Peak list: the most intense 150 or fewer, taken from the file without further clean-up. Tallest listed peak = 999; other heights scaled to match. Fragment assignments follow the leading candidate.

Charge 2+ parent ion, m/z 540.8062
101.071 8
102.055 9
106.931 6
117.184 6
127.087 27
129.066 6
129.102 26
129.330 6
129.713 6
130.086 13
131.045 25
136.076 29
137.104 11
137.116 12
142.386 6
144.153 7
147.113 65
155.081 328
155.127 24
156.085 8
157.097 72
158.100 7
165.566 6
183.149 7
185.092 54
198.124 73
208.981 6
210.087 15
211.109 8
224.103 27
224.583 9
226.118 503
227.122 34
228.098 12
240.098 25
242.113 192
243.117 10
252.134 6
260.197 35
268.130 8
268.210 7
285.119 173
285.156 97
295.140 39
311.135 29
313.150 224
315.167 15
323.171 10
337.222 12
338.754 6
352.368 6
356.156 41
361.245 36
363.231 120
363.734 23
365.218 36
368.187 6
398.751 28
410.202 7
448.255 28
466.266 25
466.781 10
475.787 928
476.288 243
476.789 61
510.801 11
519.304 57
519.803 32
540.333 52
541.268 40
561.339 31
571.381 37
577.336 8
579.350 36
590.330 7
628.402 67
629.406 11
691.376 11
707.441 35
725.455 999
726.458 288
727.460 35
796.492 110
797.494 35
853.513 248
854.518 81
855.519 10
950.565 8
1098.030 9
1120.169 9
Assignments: 147.113: y1, 260.197: y2, 361.245: y3, 571.381: y5, 628.402: y6, 725.455: y7, 363.231: y7++, 796.492: y8, 398.751: y8++, 853.513: y9, 950.565: y10, 475.787: y10++, 131.045: b1, 228.098: b2, 285.119: b3, 356.156: b4, 129.102: y1-H2O, 130.086: y1-NH3, 707.441: y7-H2O, 466.781: y10-H2O++, 210.087: b2-H2O, 101.071: GA-CO internal, 127.087: PG-CO internal, 129.066: GA internal, 155.081: PG internal, 226.118: PGA internal, 252.134: PGP internal, 323.171: PGAP internal, 365.218: PGPL internal, 466.266: PGPLT internal, 579.350: PGPLTL internal, 156.085: PG internal 13C, 227.122: PGA internal 13C, 363.734: y7++ 13C, 476.288: y10++ 13C, 476.789: y10++ 13C2, 629.406: y6 13C, 726.458: y7 13C, 727.460: y7 13C2, 797.494: y8 13C, 854.518: y9 13C, 855.519: y9 13C2
Peptide candidates:
1) (carb)-SPGAPGPLTLK [very high, 99%]
Mods: carbamylation on the N-terminus | Intensity explained: 78%

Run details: Organism of origin: Homo sapiens. Experimental condition: material: cells; strain: 143B.TK- and its rho0 derivative (mixed); method: SILAC labelling, Q Exactive; silac mix: rho0 cells versus parental 143B.TK- cells. The digest was prepared with trypsin. Fragmentation = HCD.